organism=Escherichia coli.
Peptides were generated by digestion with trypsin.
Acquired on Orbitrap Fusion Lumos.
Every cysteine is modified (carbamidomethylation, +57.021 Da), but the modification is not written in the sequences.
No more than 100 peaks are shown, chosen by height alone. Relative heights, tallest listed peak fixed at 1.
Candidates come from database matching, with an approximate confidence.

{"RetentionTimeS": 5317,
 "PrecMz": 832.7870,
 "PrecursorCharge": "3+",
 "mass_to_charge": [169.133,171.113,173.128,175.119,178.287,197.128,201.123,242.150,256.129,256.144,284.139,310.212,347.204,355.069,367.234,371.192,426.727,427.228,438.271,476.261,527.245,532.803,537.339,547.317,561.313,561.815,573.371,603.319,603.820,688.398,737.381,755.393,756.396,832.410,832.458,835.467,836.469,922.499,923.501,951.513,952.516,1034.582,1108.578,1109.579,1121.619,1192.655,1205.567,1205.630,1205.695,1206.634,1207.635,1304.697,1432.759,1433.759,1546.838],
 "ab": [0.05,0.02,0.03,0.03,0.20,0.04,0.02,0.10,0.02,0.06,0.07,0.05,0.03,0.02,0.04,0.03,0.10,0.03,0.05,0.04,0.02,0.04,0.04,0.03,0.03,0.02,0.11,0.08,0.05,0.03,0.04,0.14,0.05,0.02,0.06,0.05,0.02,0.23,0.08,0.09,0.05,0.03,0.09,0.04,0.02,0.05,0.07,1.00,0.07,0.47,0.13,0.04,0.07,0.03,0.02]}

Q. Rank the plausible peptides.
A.
1. LQESSPLPVLGAVPWSFDLIATR 0.99

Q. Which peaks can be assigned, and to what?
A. 169.133 = internal-PV-CO | 171.113 = internal-LG | 175.119 = y1 | 197.128 = internal-PV | 242.150 = b2 | 256.144 = internal-PW-CO | 284.139 = internal-PW | 310.212 = internal-LPV | 347.204 = y3 | 367.234 = internal-PVLG | 371.192 = b3 | 438.271 = internal-PVLGA | 527.245 = b5-H2O | 537.339 = internal-PVLGAV | 573.371 = y5 | 603.319 = y10++ | 603.820 = y10++ M+1 | 688.398 = y6 | 737.381 = b7-H2O | 755.393 = b7 | 756.396 = b7 M+1 | 835.467 = y7 | 836.469 = y7 M+1 | 922.499 = y8 | 923.501 = y8 M+1 | 951.513 = b9 | 952.516 = b9 M+1 | 1108.578 = y9 | 1109.579 = y9 M+1 | 1121.619 = b11 | 1192.655 = b12 | 1205.630 = y10 | 1206.634 = y10 M+1 | 1207.635 = y10 M+2 | 1304.697 = y11 | 1432.759 = y13 | 1433.759 = y13 M+1